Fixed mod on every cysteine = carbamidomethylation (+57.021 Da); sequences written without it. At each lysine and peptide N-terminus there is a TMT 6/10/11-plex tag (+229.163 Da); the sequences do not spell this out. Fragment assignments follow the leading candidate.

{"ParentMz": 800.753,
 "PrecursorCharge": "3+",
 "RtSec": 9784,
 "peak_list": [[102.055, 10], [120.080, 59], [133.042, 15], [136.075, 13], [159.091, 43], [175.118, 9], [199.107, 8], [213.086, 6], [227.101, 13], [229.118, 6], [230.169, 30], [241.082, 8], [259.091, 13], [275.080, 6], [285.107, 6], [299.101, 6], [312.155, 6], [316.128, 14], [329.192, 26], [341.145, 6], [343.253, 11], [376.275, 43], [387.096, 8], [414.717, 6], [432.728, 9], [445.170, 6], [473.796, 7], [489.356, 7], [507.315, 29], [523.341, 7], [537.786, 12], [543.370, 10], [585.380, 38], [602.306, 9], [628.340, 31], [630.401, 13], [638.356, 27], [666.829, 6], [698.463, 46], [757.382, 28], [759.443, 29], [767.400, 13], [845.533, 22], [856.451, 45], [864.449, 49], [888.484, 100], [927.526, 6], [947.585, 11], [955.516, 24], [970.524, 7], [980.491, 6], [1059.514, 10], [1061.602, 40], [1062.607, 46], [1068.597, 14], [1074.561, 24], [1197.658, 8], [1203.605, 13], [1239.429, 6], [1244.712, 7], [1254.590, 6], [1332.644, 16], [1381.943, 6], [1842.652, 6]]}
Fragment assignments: 175.118: y1 | 329.192: y3 | 628.340: y6 | 757.382: y7 | 856.451: y8 | 955.516: y9 | 1068.597: y10 | 543.370: b3 | 630.401: b4 | 759.443: b5 | 888.484: b6 | 1074.561: b7 | 1203.605: b8 | 1332.644: b9 | 445.170: internal EEW | 102.055: Imm-E | 159.091: Imm-W | 230.169: whole tag
Candidate peptides:
* VTLSEEWEELVVEGLEGPR, 0.99
Bond coverage: 13 of 18
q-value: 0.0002
Protein match: Paralemmin 3 (PALM3, A0ABI8ASW0)
Protein positions: 364-382
Taxon: Felis catus
Order taken from the database: V1-L3, G14-E16, G17-P18

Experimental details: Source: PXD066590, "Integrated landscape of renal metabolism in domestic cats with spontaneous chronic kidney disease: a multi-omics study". Sample species: Felis catus. The sample: material: kidney cortex. The protein sample was treated with trypsin for digestion. Mass spectrometer used: Orbitrap Fusion Lumos.